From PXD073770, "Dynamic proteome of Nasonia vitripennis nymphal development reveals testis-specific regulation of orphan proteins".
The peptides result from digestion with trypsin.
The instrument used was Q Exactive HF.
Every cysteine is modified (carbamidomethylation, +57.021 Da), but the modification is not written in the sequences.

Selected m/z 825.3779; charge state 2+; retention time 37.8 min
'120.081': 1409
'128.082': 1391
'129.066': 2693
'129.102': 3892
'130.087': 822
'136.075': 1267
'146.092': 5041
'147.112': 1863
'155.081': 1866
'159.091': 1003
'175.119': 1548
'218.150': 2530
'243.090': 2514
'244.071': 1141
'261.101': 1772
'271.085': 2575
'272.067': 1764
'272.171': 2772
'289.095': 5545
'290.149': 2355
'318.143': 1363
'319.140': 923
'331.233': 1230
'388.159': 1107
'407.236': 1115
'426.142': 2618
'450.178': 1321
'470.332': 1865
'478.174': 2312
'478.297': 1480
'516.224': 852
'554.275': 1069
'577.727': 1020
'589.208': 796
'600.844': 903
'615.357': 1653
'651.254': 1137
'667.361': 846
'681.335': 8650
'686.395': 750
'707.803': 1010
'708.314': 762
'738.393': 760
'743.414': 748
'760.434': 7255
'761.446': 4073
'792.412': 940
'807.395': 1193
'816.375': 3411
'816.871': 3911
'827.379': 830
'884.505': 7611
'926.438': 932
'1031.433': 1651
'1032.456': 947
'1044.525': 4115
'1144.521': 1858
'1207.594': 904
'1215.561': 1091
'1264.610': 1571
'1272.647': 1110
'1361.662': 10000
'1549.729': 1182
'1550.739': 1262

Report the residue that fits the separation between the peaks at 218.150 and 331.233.
The residue matching the gap of 113.083 is leucine or isoleucine (L/I), residue mass 113.084.

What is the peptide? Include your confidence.
QCPGYCPTAHFIAK
Confidence in the match: confident

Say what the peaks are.
120.081 immonium F | 129.102 y1-H2O | 130.087 y1-NH3 | 136.075 immonium Y | 147.112 y1 | 155.081 PG internal | 218.150 y2 | 261.101 a2 | 271.085 b2-H2O | 272.067 b2-NH3 | 289.095 b2 | 318.143 PGY internal | 331.233 y3 | 426.142 b4-NH3 | 478.174 CPGY internal | 478.297 y4 | 577.727 b10-H2O^2 | 589.208 b5-NH3 | 615.357 y5 | 651.254 b11-H2O^2 | 681.335 y12^2 | 686.395 y6 | 707.803 b12-H2O^2 | 816.375 prec-H2O^2 | 816.871 prec-NH3^2 | 884.505 y8 | 1044.525 y9 | 1207.594 y10 | 1264.610 y11 | 1361.662 y12

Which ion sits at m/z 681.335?
mz=681.335; ion=y12^2; description=the last 12 residues (PGYCPTAHFIAK), charge 2+

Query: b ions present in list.
b2.